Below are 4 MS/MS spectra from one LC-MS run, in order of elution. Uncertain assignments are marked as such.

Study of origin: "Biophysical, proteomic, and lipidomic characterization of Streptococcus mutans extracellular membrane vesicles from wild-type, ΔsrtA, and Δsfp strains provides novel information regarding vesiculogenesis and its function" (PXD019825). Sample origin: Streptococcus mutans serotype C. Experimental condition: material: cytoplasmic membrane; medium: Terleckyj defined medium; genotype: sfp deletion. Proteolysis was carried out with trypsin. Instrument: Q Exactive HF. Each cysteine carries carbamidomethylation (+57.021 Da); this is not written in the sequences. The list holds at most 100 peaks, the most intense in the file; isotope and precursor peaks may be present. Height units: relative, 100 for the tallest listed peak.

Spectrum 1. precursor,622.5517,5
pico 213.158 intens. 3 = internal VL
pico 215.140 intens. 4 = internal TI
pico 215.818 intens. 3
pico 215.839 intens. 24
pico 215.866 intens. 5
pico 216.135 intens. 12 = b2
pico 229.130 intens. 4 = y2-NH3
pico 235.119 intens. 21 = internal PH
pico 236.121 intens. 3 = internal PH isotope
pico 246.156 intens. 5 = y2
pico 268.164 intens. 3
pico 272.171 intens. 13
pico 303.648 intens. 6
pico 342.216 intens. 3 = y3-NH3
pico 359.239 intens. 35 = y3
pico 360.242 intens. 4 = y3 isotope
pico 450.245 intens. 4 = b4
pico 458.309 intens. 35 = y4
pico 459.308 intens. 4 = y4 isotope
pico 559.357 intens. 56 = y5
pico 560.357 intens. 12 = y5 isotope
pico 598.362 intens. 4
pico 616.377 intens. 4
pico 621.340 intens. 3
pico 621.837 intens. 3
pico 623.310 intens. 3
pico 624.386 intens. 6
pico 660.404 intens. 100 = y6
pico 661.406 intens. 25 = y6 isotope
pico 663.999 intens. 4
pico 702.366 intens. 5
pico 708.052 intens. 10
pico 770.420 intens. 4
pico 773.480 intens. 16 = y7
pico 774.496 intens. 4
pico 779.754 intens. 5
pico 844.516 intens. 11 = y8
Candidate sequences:
1) SKPHVNIGTIGHVDHGKTTLTAAITTVLAR (prob. 90%)
Modifications: none; Cleavages seen: 9 of 29; Taxon: Streptococcus mutans; Residues the ladder does not order: S1-K2, P3-H4, V5-A22, A29-R30

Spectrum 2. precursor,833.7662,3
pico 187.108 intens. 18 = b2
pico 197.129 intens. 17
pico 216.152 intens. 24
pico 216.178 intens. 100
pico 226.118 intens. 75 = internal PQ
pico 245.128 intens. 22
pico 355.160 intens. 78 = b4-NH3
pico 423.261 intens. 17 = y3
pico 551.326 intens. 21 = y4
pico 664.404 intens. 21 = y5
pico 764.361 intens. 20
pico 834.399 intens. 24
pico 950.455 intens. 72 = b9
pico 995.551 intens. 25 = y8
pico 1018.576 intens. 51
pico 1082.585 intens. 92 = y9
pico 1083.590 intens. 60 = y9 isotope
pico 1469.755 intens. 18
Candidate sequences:
1) VSANGKEYTPQEISAM(ox)ILQYLK (prob. 90%)
Modifications: oxidation on M16; Cleavages seen: 7 of 21; Taxon: Streptococcus mutans; Residues the ladder does not order: V1-S2, A3-T9, P10-I13, A15-I17, Y20-K22

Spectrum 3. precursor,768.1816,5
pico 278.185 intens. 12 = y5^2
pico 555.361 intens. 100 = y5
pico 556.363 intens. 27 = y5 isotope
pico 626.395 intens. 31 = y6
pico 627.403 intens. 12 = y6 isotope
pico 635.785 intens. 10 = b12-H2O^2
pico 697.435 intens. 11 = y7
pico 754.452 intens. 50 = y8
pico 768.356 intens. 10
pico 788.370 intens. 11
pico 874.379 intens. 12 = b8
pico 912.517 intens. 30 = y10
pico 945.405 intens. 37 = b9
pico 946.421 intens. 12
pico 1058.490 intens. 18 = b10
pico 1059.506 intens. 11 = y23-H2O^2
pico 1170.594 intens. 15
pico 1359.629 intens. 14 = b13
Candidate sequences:
1) KAAEESEEALTEALTGADMVFITAGMGGGSGTGAAPVIAR (prob. 60%)

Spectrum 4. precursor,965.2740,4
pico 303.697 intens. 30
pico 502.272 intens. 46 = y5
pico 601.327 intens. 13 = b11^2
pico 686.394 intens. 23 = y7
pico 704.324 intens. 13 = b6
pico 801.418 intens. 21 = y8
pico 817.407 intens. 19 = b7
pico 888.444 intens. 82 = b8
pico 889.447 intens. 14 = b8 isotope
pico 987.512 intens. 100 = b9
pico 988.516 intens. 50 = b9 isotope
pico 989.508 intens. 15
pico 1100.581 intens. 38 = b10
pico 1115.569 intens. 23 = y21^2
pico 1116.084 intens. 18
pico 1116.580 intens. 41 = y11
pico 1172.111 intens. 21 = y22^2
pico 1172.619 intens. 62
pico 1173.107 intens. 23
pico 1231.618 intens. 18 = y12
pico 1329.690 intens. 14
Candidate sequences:
1) KAM(ox)LEDIAVLTGGTVITEDLGLELKDTTIDALGQAAR (prob. 90%)
Modifications: oxidation on M3; Cleavages seen: 13 of 36; Taxon: Streptococcus mutans; Residues the ladder does not order: K1-D6, G12-V15, T17-K25, T27-I29, A31-L32, G33-R37